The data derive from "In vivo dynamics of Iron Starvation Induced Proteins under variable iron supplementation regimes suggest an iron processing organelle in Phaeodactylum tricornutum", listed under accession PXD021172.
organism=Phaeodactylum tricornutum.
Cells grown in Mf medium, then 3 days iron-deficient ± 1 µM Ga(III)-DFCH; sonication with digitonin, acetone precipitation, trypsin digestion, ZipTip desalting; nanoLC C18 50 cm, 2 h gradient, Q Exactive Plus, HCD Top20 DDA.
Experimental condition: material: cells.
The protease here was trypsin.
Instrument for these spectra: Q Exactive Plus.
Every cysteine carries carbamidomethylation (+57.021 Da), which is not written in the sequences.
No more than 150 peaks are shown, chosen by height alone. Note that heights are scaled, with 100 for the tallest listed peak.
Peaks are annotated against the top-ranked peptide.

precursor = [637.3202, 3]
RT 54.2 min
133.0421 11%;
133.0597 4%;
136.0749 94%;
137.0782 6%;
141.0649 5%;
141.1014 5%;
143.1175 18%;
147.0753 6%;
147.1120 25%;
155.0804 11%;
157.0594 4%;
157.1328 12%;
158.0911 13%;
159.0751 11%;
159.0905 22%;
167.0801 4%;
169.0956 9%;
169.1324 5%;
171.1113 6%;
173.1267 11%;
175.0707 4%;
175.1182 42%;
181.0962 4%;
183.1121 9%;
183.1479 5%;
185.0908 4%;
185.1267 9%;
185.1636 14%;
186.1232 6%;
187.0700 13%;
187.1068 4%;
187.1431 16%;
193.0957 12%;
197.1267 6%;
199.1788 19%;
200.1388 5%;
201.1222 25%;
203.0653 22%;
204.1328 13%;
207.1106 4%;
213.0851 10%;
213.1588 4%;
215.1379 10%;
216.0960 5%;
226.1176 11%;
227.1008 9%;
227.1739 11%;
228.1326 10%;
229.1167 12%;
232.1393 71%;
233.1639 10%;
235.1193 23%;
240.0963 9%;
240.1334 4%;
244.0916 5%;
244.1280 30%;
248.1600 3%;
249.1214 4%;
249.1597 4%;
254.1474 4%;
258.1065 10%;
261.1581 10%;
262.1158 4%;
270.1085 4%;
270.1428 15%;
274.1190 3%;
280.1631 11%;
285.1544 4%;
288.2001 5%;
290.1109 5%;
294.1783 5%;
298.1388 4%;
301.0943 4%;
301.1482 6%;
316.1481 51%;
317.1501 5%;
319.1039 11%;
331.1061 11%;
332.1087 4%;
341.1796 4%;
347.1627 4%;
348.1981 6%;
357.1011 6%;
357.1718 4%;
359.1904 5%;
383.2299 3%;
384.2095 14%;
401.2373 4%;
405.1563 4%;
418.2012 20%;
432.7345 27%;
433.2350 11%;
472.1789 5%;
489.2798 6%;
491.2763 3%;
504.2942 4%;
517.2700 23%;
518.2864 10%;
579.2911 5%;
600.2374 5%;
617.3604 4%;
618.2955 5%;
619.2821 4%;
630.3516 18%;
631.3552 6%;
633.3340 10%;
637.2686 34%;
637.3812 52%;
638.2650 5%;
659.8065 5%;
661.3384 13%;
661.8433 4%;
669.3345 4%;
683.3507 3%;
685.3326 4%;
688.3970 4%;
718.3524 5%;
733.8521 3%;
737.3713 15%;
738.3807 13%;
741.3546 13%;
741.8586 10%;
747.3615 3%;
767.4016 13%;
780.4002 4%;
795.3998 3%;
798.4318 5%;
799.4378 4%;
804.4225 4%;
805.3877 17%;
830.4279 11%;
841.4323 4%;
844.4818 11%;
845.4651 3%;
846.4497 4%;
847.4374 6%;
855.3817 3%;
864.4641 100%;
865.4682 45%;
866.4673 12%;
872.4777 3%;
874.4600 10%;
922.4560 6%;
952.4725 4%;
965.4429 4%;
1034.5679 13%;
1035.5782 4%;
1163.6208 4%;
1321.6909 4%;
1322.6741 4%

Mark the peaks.
175.12: y_1
232.14: y_2
347.16: y_3
418.20: y_4
517.27: y_5
630.35: y_6
384.21: y_7²⁺
864.46: y_8
432.73: y_8²⁺
489.28: y_9²⁺
1034.57: y_10
1163.62: y_11
1321.69: y_13
661.34: y_13²⁺
741.35: y_14²⁺
203.07: b_2
316.15: b_3
158.09: y_1-NH3
846.45: y_8-H2O
847.44: y_8-NH3
298.14: b_3-H2O
175.07: a_2
244.09: int. ADG
301.09: int. CGT-H2O
319.10: int. CGT
348.20: int. LPH
633.33: int. PHLVAD
133.04: immonium C(cam)
317.15: b_3 isotope
433.24: y_8²⁺ isotope
631.36: y_6 isotope
661.84: y_13²⁺ isotope
741.86: y_14²⁺ isotope
865.47: y_8 isotope
866.47: y_8 2nd isotope
1035.58: y_10 isotope

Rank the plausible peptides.
SDLLCGTEGLPHLVADGR - 0.99

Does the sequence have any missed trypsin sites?
Missed cleavages: none.

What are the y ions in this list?
y1, y2, y3, y4, y5, y6, y7, y8, y9, y10, y11, y13 and y14.

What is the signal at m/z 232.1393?
The peak at m/z 232.1393 belongs to y_2, i.e. the last 2 residues (GR), charge 1+.

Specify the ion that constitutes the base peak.
mz=864.4641; ion=y_8; description=the last 8 residues (PHLVADGR), charge 1+